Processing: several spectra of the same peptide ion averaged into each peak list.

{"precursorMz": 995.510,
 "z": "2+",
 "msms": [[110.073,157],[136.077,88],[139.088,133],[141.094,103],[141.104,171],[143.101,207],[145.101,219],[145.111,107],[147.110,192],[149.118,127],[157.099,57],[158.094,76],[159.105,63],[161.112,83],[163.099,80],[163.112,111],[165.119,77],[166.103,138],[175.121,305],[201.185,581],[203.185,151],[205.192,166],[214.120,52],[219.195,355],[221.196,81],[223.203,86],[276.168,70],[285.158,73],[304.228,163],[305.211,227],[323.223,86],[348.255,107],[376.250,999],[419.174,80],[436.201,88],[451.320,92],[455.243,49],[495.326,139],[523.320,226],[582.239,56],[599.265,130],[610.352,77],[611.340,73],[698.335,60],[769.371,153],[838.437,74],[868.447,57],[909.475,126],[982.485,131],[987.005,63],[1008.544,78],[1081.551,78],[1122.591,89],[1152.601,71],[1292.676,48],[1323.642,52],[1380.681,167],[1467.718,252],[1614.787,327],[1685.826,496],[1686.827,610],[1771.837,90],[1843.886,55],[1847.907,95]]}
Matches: {"(+304.21)-AFSGGNAVNVAVYC(+57.02)TR": 0.99}
Modifications: an iTRAQ 8-plex tag on the N-terminus and carbamidomethylation on C14
Calculated mass: 1989.0045 Da
Matched intensity: 47%
Bonds covered: 14 of 15
Protein: Fructoselysine 6-kinase (frlD, P45543)
Position in protein: 21-36
Interpreted peaks: y1 (175.121); y2 (276.168); y3 (436.201); y4 (599.265); y5 (698.335); y6 (769.371); y7 (868.447); y8 (982.485); y9 (1081.551); y10 (1152.601); y12 (1323.642); y13 (1380.681); y14 (1467.718); y15 (1614.787); b1 (376.250); b2 (523.320); b3 (610.352); b6 (838.437); b7 (909.475); b8 (1008.544); b9 (1122.591); b11 (1292.676); y1-17 (158.094); y3-17 (419.174); y4-17 (582.239); a1 (348.255); a2 (495.326); parent-17^2+ (987.005); VN internal (214.120); NAV internal (285.158); Y immonium (136.077); tag ion (305.211)

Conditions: The biological material was derived from Escherichia coli. Fragmentation type: HCD.